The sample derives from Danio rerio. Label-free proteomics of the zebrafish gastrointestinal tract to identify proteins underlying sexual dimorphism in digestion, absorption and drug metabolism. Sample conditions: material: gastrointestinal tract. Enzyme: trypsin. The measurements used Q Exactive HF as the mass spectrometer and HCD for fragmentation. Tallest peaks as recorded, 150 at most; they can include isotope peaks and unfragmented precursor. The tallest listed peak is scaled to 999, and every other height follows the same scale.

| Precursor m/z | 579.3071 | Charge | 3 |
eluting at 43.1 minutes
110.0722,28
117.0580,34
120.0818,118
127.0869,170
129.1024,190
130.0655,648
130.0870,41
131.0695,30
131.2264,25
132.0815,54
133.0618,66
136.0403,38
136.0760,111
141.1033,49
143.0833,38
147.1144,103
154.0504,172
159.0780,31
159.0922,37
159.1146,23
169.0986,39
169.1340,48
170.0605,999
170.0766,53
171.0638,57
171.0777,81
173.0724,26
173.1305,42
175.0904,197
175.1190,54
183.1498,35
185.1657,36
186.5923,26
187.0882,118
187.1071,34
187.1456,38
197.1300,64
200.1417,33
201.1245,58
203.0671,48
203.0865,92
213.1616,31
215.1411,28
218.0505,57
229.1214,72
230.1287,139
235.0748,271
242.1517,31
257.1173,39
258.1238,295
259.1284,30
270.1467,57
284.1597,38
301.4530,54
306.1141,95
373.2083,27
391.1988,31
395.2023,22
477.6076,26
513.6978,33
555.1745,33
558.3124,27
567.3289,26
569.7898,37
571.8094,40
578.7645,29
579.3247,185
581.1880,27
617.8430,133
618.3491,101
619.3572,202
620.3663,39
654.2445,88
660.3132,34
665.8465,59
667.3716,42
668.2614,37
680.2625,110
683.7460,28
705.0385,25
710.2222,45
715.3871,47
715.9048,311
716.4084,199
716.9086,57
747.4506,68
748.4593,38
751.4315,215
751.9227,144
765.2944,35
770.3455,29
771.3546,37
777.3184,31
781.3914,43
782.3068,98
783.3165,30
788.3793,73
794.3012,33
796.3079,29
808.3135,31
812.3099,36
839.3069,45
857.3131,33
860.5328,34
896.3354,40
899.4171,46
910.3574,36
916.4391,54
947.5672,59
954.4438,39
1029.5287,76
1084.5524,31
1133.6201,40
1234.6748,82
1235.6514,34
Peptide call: SM[Oxidation]APVTGESIKPFISR, probability 99%
Mods: oxidation on M2
Calculated mass: 1734.8975 Da
Precursor error: +1.2 ppm
Explained intensity: 26%
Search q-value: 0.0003
Protein's organism: Danio rerio
Measured neutral mass: 1734.899 Da
Termini: one end was not made by the enzyme
Order taken from the database: S1-M2, P12-S15
Assigned peaks:
120.0818	imm F
171.0777	b2-CH4SO
175.1190	y1
235.0748	b2
306.1141	b3
477.6076	y13+++
558.3124	y10-H2O++
567.3289	y10++
617.8430	y11++
618.3491	y11++ isotope
619.3572	y5
620.3663	y5 isotope
660.3132	b7
667.3716	y12++
715.9048	y13++
716.4084	y13++ isotope
716.9086	y13++ 2nd isotope
747.4506	y6
748.4593	y6 isotope
751.4315	y14++
781.3914	b15++
860.5328	y7
947.5672	y8
1133.6201	y10
1234.6748	y11